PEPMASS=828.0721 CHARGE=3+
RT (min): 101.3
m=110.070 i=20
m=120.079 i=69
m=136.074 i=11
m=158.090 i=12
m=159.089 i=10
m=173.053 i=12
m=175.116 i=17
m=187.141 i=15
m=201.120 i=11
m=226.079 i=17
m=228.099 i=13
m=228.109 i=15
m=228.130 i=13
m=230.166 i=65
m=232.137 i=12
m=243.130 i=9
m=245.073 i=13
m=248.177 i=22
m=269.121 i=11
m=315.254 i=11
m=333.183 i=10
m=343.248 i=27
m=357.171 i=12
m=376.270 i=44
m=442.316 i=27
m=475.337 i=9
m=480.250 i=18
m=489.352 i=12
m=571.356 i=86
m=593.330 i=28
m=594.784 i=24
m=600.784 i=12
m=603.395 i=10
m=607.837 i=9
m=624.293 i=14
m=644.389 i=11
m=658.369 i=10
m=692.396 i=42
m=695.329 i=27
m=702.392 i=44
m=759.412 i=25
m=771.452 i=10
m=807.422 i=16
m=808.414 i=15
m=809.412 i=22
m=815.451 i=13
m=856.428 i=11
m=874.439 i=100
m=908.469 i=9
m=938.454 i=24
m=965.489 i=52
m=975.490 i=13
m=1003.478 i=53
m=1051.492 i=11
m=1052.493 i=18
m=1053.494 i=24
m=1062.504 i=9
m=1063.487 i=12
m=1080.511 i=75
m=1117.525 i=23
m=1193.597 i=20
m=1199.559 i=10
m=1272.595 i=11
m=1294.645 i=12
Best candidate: [+229.1629]-IVEMGDENATLDGTDVLFTGR
Probability correct: 0.99
Alternative assignments: none found
Modified residues: a TMT 6/10/11-plex tag on the N-terminus | Chemical formula: C103[13C]4H173N26[15N]O38S | Mass error: -12.7 ppm | Explained intensity: 64% | Bond coverage: 20 of 20 | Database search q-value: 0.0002 | Protein: Putative hydrolase DDAH2 (Ddah2, Q99LD8) | Precursor neutral mass: 2481.194 Da | Residues whose order the peaks leave open: none
Peak assignments: [(120.079, "immonium F"), (158.090, "y_1-17"), (173.053, "GD internal"), (175.116, "y_1"), (230.166, "tag ion"), (232.137, "y_2"), (245.073, "DE internal"), (315.254, "a_1"), (333.183, "y_3"), (343.248, "b_1"), (442.316, "b_2"), (480.250, "y_4"), (571.356, "b_3"), (593.330, "y_5"), (692.396, "y_6"), (702.392, "b_4"), (759.412, "b_5"), (807.422, "y_7"), (856.428, "b_6-18"), (874.439, "b_6"), (908.469, "y_8"), (965.489, "y_9"), (975.490, "a_7"), (1003.478, "b_7"), (1062.504, "y_10-18"), (1063.487, "y_10-17"), (1080.511, "y_10"), (1117.525, "b_8"), (1193.597, "y_11"), (1294.645, "y_12")]

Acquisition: Taxonomy: Mus musculus. Experimental condition: run type: fraction series; material: striatum; mixed conditions: vehicle + L-dopa and sitagliptin + L-dopa; fraction: fraction 11. Cleaved with trypsin. How were the spectra acquired? On Orbitrap Exploris 240, using HCD.